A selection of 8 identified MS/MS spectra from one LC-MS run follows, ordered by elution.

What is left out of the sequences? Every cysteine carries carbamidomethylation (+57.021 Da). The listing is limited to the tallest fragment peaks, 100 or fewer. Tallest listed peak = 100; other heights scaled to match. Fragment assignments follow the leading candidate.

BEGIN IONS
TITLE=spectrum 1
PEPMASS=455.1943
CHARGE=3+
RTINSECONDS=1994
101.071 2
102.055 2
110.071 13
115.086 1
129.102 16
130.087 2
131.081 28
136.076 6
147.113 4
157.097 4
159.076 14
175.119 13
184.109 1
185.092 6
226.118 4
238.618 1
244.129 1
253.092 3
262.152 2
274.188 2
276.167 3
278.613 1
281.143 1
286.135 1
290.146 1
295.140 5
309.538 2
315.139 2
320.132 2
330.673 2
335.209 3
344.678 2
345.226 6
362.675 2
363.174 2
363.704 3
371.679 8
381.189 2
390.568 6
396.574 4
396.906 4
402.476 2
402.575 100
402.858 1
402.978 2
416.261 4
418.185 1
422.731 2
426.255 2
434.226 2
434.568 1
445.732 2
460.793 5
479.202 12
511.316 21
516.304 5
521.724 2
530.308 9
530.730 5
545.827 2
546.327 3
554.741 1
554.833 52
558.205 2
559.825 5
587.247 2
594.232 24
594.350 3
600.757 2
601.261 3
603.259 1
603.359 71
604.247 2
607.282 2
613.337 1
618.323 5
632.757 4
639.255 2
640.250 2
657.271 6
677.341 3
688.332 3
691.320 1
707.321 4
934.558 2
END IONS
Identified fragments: 175.12 is y1, 262.15 is y2, 479.20 is y4, 594.23 is y5, 707.32 is y6, 530.73 is y9++, 604.25 is y10++, 632.76 is y11++, 157.10 is b2, 278.61 is b5++, 657.27 is b6, 521.72 is y9-H2O++, 600.76 is y11-CH4SO++, 639.26 is b6-H2O, 320.13 is b6-H2O++, 129.10 is a2, 110.07 is H immonium, 601.26 is y11-CH4SO++ 13C
Likeliest peptide: VGM(ox)HDTIDGCSR, 99%
Modifications: oxidation on M3; Theoretical neutral mass: 1362.5656 Da; Precursor mass error: -3.3 ppm; Bonds covered: 9 of 11; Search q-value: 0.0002

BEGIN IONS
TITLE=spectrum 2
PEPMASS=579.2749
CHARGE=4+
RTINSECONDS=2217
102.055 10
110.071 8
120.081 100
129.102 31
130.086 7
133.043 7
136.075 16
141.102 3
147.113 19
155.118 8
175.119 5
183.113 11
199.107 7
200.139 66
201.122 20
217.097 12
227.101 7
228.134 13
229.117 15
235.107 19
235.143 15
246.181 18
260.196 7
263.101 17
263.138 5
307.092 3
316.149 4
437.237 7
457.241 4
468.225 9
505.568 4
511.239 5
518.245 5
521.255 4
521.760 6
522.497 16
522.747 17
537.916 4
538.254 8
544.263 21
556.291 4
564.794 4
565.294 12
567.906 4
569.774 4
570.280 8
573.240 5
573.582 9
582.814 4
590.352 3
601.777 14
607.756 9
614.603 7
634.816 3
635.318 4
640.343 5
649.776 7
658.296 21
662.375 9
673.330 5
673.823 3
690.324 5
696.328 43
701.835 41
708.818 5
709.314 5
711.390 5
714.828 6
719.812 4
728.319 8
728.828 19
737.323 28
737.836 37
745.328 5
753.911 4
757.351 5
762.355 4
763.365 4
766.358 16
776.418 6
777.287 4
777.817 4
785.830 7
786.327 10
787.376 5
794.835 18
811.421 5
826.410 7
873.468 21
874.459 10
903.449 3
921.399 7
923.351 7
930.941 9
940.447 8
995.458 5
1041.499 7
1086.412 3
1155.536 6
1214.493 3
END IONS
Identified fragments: 147.11 is y1, 246.18 is y2, 590.35 is y5, 776.42 is y7, 873.47 is y8, 437.24 is y8++, 582.81 is y10++, 930.94 is y17++, 995.46 is y18++, 696.33 is y19+++, 522.50 is y19++++, 228.13 is b2, 129.10 is y1-H2O, 130.09 is y1-NH3, 737.32 is b7-NH3, 200.14 is a2, 102.06 is E immonium, 110.07 is H immonium, 136.08 is Y immonium, 522.75 is y19++++ 13C
Likeliest peptide: NLPEGNEGHSDYKPADTKDVK, 90%
Modifications: none; Theoretical neutral mass: 2313.0873 Da; Precursor mass error: -7.3 ppm; Bonds covered: 9 of 20; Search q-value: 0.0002

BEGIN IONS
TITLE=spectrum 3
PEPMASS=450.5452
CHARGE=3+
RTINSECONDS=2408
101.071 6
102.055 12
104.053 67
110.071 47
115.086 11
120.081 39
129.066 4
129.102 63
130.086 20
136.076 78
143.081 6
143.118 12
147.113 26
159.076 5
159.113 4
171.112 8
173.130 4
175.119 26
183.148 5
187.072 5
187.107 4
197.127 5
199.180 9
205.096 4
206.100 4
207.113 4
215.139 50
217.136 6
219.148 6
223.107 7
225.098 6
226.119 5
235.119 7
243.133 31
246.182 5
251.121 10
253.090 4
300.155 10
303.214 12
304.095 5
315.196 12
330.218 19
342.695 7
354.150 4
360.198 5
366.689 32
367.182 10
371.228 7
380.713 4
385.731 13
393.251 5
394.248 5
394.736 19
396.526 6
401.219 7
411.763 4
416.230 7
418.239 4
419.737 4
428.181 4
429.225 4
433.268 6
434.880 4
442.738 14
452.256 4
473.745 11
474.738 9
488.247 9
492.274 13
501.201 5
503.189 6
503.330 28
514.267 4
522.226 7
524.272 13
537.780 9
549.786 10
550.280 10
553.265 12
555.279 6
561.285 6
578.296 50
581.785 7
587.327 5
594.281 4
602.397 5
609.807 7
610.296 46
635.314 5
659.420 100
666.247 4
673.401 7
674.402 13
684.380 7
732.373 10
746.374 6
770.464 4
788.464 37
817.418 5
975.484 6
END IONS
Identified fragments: 147.11 is y1, 246.18 is y2, 393.25 is y3, 197.13 is y3++, 587.33 is y5, 684.38 is y6, 342.70 is y6++, 550.28 is y9++, 367.18 is y9+++, 503.19 is b4, 666.25 is b5, 129.10 is y1-H2O, 130.09 is y1-NH3, 223.11 is a2, 110.07 is H immonium, 120.08 is F immonium, 136.08 is Y immonium
Likeliest peptide: YSHDYPGHFVK, 99%
Modifications: none; Theoretical neutral mass: 1348.6200 Da; Precursor mass error: -4.6 ppm; Bonds covered: 7 of 10; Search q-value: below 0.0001

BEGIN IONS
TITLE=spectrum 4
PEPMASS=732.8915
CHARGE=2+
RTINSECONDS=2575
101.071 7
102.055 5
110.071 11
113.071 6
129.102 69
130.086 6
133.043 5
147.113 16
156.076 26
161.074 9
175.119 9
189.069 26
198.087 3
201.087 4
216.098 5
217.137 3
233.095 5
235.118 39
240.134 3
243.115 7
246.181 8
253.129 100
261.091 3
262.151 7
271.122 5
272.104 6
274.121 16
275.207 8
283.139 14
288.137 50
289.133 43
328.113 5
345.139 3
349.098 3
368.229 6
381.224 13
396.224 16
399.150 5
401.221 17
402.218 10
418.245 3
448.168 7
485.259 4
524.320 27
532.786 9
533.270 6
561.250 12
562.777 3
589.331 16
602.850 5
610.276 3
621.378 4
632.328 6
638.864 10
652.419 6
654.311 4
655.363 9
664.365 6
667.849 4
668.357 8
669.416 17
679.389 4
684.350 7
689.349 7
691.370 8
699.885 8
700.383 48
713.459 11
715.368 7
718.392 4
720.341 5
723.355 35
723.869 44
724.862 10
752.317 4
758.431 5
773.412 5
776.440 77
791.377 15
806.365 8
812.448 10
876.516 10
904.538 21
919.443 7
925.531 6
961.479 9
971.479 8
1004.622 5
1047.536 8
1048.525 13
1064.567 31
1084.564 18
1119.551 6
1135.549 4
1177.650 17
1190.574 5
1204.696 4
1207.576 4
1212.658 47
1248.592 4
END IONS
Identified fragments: 147.11 is y1, 275.21 is y2, 713.46 is y6, 876.52 is y7, 1004.62 is y8, 1204.70 is y10, 602.85 is y10++, 261.09 is b2, 752.32 is b6, 1190.57 is b10, 129.10 is y1-H2O, 130.09 is y1-NH3, 102.06 is a1, 233.10 is a2
Likeliest peptide: EMAEKYPELVKK, 90%
Modifications: none; Theoretical neutral mass: 1463.7694 Da; Precursor mass error: -0.7 ppm; Bonds covered: 6 of 11; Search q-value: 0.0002; From protein: FeS cluster assembly protein SufD (sufD, A0A6N2X2F4); Species: Bacteroides intestinalis
Another precursor seems to contribute: SAVCKINIDSDSR, charge 2, m/z 732.86; its peaks: 175.12 is y1, 262.15 is y2, 806.37 is y7, 919.44 is y8, 1047.54 is y9, 1207.58 is y10

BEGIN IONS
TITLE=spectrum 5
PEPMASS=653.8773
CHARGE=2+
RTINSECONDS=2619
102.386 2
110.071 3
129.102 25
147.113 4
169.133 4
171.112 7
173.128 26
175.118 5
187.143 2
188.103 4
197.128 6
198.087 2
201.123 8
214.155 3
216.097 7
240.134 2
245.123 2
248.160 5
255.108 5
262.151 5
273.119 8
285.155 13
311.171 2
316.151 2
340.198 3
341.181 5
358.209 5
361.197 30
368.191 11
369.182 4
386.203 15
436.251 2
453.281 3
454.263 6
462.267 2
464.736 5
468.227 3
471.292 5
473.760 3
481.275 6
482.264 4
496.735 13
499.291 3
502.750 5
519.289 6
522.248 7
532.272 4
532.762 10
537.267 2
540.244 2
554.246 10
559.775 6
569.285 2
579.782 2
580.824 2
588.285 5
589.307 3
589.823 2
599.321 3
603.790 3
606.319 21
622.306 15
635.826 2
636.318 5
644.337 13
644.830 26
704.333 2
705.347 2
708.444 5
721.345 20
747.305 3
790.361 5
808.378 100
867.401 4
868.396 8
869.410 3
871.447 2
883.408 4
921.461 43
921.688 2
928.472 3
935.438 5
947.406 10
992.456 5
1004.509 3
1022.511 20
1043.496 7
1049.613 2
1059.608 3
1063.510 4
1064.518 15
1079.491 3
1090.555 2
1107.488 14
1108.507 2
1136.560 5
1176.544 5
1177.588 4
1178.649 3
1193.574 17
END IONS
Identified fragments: 147.11 is y1, 248.16 is y2, 708.44 is y6, 1049.61 is y9, 1178.65 is y10, 589.82 is y10++, 599.32 is b5, 473.76 is b8++, 1059.61 is b9, 580.82 is b10++, 129.10 is y1-H2O, 481.28 is y4-NH3, 240.13 is b2-H2O, 468.23 is b4-H2O, 110.07 is H immonium
Likeliest peptide: KENNLPIHITK, 90%
Modifications: none; Theoretical neutral mass: 1305.7405 Da; Precursor mass error: -0.3 ppm; Bonds covered: 6 of 10; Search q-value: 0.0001
Another precursor seems to contribute: IGNTLSDSGTVSR, charge 2, m/z 653.83; its peaks: 171.11 is b2, 175.12 is y1, 262.15 is y2, 285.16 is b3, 386.20 is b4, 462.27 is y4, 499.29 is b5, 519.29 is y5, 606.32 is y6, 721.35 is y7, 808.38 is y8, 921.46 is y9, 1022.51 is y10, 1136.56 is y11, 1193.57 is y12

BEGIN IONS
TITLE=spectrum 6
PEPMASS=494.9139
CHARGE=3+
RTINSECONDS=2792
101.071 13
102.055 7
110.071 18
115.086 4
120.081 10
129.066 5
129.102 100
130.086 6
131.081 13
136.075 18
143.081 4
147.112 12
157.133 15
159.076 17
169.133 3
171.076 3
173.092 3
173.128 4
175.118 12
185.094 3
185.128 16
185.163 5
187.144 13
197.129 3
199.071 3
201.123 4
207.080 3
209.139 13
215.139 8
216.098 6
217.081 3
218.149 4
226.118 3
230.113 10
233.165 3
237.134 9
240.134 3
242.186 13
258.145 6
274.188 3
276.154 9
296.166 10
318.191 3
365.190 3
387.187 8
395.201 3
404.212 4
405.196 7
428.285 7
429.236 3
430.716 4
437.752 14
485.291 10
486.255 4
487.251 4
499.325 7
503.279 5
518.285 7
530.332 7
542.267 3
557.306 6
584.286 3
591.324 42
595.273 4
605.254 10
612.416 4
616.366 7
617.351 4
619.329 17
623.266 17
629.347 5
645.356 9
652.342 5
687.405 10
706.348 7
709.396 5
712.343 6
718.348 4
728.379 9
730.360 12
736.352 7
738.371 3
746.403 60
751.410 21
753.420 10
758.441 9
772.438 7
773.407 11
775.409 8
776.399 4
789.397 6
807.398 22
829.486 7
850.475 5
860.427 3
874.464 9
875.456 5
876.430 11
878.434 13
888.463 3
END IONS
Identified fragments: 147.11 is y1, 276.15 is y2, 405.20 is y3, 518.29 is y4, 619.33 is y5, 623.27 is b5, 736.35 is b6, 129.10 is y1-H2O, 130.09 is y1-NH3, 258.15 is y2-H2O, 387.19 is y3-H2O, 730.36 is y6-NH3, 365.19 is y6-H2O++, 605.25 is b5-H2O, 718.35 is b6-H2O, 595.27 is a5, 101.07 is Q immonium, 102.06 is E immonium, 136.08 is Y immonium
Likeliest peptide: KYDESLQTIEEK, 99%
Modifications: none; Theoretical neutral mass: 1481.7250 Da; Precursor mass error: -3.4 ppm; Bonds covered: 7 of 11; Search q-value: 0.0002
Another precursor seems to contribute: SAAAALVGAEK, charge 2, m/z 494.28; its peaks: 159.08 is b2, 230.11 is b3, 404.21 is y4, 503.28 is y5, 616.37 is y6, 687.41 is y7, 758.44 is y8

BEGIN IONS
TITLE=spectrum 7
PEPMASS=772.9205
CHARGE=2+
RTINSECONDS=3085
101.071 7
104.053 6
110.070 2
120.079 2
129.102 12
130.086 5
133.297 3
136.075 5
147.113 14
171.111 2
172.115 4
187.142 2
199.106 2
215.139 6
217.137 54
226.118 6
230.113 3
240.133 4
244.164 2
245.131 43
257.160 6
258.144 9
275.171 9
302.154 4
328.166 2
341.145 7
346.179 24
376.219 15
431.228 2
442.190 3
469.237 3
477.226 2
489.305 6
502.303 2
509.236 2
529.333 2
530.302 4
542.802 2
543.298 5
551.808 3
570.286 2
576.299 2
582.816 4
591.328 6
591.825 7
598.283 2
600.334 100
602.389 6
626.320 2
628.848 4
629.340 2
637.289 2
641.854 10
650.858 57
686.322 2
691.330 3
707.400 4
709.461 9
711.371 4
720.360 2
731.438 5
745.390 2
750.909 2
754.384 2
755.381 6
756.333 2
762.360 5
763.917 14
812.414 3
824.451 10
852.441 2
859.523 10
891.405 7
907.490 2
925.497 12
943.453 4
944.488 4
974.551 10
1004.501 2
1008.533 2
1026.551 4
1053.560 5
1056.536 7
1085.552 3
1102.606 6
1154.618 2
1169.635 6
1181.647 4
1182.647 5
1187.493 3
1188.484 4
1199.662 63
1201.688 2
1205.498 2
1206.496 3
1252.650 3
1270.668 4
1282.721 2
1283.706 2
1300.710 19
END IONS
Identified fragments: 147.11 is y1, 275.17 is y2, 376.22 is y3, 489.31 is y4, 602.39 is y5, 859.52 is y7, 974.55 is y8, 1102.61 is y9, 551.81 is y9++, 1199.66 is y10, 600.33 is y10++, 1300.71 is y11, 650.86 is y11++, 707.40 is y12++, 245.13 is b2, 346.18 is b3, 686.32 is b6, 943.45 is b8, 1056.54 is b9, 1270.67 is b11, 129.10 is y1-H2O, 130.09 is y1-NH3, 257.16 is y2-H2O, 258.14 is y2-NH3, 542.80 is y9-H2O++, 543.30 is y9-NH3++, 1181.65 is y10-H2O, 591.33 is y10-H2O++, 591.83 is y10-NH3++, 641.85 is y11-H2O++, 328.17 is b3-H2O, 1252.65 is b11-H2O, 217.14 is a2, 763.92 is parent-H2O++, 171.11 is int(TP-CO), 187.14 is int(IT-CO), 199.11 is int(TP), 215.14 is int(IT), 226.12 is int(PQ), 230.11 is int(TQ), 341.15 is int(PQD), 442.19 is int(TPQD), 469.24 is int(PQDK), 598.28 is int(PQDKE), 711.37 is int(PQDKEL), 101.07 is Q immonium, 104.05 is M immonium, 1182.65 is y10-H2O 13C
Likeliest peptide: MITPQDKELLTQK, 99%
Modifications: none; Theoretical neutral mass: 1543.8280 Da; Precursor mass error: -1.0 ppm; Bonds covered: 11 of 12; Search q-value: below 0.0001

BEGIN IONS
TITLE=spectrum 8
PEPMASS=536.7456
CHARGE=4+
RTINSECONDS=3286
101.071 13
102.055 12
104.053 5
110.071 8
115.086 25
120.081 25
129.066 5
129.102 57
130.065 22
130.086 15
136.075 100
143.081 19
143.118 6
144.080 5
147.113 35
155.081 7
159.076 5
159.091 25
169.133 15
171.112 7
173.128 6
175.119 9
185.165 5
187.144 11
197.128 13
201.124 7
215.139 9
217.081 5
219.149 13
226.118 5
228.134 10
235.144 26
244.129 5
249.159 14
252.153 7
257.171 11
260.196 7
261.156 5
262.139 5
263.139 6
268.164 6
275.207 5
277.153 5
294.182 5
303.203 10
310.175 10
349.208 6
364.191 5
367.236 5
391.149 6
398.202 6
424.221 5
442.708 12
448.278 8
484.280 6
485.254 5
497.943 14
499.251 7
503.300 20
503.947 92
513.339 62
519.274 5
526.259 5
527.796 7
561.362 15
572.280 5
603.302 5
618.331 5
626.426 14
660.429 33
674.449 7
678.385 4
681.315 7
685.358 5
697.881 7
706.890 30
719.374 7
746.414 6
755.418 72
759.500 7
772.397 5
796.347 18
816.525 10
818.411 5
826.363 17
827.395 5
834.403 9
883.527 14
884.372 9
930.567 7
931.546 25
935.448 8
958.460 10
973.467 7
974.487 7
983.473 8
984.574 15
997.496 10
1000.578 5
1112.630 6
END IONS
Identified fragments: 147.11 is y1, 275.21 is y2, 503.30 is y4, 252.15 is y4++, 618.33 is y5, 719.37 is y6, 834.40 is y7, 935.45 is y8, 263.14 is b2, 129.10 is y1-H2O, 130.09 is y1-NH3, 235.14 is a2, 102.06 is E immonium, 104.05 is M immonium, 110.07 is H immonium, 136.08 is Y immonium, 159.09 is W immonium
Likeliest peptide: YVETHYTEWTDTDPMKK, 99%
Modifications: none; Theoretical neutral mass: 2142.9568 Da; Precursor mass error: -1.6 ppm; Bonds covered: 8 of 16; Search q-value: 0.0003; From protein: DUF4988 domain-containing protein (EAJ06_14380, A0A4Q5HDY3); Species: Bacteroides intestinalis
Another precursor seems to contribute: VPGDKQTGAEIPLGVK, charge 3, m/z 536.97; its peaks: 197.13 is b2, 303.20 is y3, 513.34 is y5, 626.43 is y6, 883.53 is y9, 983.47 is b10, 984.57 is y10, 1112.63 is y11

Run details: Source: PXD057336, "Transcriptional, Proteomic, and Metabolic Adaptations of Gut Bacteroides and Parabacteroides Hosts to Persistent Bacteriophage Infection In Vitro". Enzymatic digestion was performed using trypsin. The mass spectrometer used was Orbitrap Exploris 480, with HCD as the fragmentation method.